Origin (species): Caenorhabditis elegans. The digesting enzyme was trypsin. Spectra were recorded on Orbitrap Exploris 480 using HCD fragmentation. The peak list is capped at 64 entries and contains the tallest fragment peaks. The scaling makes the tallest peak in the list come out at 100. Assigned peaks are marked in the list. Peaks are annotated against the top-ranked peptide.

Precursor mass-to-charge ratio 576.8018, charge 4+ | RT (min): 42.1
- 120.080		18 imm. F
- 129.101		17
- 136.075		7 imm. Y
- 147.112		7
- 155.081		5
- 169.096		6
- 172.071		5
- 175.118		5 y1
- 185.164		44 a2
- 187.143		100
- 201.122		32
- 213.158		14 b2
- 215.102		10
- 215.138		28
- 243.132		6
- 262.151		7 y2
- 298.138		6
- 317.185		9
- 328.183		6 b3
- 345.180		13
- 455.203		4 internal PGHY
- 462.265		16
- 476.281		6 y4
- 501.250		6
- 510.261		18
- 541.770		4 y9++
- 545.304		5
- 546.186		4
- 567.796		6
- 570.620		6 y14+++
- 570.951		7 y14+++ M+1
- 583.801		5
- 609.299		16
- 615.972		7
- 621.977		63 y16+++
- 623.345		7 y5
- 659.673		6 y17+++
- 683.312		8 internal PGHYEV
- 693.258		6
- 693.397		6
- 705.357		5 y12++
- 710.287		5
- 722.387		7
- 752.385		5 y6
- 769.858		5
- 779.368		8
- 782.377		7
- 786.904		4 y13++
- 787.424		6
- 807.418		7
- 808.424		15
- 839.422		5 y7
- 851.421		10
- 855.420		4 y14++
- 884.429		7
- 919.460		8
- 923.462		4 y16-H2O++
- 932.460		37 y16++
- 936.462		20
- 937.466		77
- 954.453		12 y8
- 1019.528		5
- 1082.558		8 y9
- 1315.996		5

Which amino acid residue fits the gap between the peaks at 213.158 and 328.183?
Between the peaks lies a gap of 115.025, matching aspartate (D), for which the residue mass is 115.027.

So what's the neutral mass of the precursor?
Computed: 2303.178 Da. Method: (m/z − 1.00728) × 4.

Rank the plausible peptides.
IVDIPGHYEVVKDSEFTISR
Certainty: 99%

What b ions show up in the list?
b2 and b3.

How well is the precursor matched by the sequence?
The deviation from the calculated m/z of 576.8022 is -0.7 ppm.